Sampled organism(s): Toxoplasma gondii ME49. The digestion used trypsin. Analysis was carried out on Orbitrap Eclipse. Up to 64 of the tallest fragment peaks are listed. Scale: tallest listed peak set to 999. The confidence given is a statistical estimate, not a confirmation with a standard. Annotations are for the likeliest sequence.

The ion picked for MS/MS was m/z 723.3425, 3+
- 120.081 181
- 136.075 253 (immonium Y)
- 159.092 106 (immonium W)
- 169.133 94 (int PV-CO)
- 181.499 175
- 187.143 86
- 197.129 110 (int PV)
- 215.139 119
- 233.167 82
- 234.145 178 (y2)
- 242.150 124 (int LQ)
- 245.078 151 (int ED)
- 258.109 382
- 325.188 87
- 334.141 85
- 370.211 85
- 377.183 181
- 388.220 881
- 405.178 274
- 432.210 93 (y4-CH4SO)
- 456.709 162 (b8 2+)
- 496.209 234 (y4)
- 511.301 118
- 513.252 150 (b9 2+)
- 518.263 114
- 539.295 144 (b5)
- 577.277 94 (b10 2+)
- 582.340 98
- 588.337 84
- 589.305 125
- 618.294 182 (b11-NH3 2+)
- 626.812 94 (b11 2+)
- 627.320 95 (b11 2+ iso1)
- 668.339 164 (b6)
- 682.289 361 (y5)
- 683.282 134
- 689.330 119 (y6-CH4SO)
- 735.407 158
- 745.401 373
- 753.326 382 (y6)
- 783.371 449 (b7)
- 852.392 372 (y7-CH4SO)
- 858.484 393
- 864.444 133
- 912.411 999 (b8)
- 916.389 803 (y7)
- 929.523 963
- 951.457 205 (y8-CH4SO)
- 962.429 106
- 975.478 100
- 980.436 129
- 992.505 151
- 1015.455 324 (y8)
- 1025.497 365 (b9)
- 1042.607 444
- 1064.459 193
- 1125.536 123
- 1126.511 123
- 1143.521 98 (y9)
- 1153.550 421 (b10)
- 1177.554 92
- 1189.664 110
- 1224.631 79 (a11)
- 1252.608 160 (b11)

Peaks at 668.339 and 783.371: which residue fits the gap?
The gap is 115.032, which matches aspartate (D), residue mass 115.027.

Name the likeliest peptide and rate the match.
GREPVEDELQVYAWM(+15.99)DSK - 0.90
Probable second peptide in the scan: ADAFIALYANHLK, 2+, precursor 723.89. Ions: b3 at 258.109, b4 at 405.178, y4 at 511.301, b5 at 518.263, y5 at 582.340, y6 at 745.401, y7 at 858.484, y8 at 929.523, y9 at 1042.607